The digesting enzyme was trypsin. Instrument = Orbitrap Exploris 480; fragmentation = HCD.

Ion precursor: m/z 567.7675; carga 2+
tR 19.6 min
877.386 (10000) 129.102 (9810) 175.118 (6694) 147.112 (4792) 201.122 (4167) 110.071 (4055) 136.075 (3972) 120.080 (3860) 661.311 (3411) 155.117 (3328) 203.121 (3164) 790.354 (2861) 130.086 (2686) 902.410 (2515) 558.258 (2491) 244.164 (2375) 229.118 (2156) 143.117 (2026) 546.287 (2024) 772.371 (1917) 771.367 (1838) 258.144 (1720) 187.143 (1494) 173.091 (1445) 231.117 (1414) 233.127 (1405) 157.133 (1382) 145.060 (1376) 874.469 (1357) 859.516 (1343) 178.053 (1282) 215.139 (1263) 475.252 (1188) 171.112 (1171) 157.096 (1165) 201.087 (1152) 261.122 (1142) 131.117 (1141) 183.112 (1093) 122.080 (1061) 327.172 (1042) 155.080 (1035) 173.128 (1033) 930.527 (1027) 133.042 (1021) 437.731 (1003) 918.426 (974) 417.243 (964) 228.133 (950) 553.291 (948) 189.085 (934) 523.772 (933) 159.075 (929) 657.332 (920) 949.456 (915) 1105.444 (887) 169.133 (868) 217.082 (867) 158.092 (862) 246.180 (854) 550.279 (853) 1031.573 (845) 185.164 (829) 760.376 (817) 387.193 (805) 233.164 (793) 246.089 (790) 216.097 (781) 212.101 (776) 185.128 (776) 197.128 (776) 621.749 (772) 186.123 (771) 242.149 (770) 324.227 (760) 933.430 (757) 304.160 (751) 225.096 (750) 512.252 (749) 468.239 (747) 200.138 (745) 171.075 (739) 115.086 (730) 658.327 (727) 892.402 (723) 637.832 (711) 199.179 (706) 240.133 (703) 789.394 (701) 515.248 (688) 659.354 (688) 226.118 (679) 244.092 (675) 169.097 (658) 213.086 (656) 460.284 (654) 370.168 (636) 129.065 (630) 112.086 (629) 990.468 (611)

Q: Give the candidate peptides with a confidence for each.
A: {"SGLSEDEIER": "almost certain"}

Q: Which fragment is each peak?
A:
* 175.118 = y1
* 304.160 = y2
* 417.243 = y3
* 546.287 = y4
* 661.311 = y5
* 790.354 = y6
* 877.386 = y7
* 990.468 = y8
* 145.060 = b2
* 258.144 = b3
* 158.092 = y1-NH3
* 515.248 = y9-H2O(2+)
* 240.133 = b3-H2O
* 112.086 = imm. R-NH3

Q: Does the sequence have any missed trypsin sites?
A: None.